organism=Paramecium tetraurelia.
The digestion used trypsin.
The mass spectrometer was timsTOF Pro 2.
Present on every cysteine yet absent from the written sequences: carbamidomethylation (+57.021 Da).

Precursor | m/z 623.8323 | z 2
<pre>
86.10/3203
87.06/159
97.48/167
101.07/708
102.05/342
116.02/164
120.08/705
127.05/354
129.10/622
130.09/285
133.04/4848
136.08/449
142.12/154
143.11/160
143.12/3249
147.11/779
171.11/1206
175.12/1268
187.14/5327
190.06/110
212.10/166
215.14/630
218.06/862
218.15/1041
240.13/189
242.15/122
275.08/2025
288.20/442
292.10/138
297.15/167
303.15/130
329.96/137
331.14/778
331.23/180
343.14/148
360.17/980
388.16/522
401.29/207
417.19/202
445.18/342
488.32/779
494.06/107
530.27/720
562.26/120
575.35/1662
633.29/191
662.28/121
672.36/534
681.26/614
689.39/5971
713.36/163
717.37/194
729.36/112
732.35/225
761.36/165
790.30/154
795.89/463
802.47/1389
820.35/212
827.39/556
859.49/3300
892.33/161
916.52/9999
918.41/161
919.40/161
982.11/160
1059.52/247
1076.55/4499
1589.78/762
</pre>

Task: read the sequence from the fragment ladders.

At charge 2+, a precursor m/z of 623.8323 gives a neutral mass of 1245.650 Da.

Stepping through the y ions from the C-terminus, beginning from water plus a proton (19.018):
y1 175.12: +156.10 = R
y2 288.20: +113.08 = L/I
y3 401.29: +113.09 = L/I
y4 488.32: +87.03 = S
y5 575.35: +87.03 = S
y6 689.39: +114.04 = N
y7 802.47: +113.08 = L/I
y8 859.49: +57.02 = G
y9 916.52: +57.03 = G
y10 1076.55: +160.03 = C(+57.02)
How far from the last y ion to MH+? 170.11 = possibly A + V, or G + L/I (order not shown)

b series, read from the N-terminus, starting from a proton (1.007):
b2 171.11: +170.10 = possibly A + V, or G + L/I (order not shown)
b3 331.14: +160.03 = C(+57.02)
b4 388.16: +57.02 = G
b5 445.18: +57.02 = G

Result: (170.10 Da)CGGLNSSLLR, incomplete where a mass is shown. Any L could be I.

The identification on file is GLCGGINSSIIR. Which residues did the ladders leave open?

170.10 Da is GL, whose residues add up to 170.106.
The peptide's calculated mass is 1245.650 Da.

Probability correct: 0.99
Annotation:
86.10  immonium L/I
87.06  immonium N
133.04  immonium C(cam)
143.12  a2
171.11  b2
175.12  y1
190.06  int CG-CO
218.06  int CG
275.08  int CGG
288.20  y2
303.15  a3
331.14  b3
360.17  a4
388.16  b4
401.29  y3
417.19  a5
445.18  b5
488.32  y4
530.27  y10-NH3++
575.35  y5
672.36  y6-NH3
689.39  y6
802.47  y7
859.49  y8
916.52  y9
1059.52  y10-NH3
1076.55  y10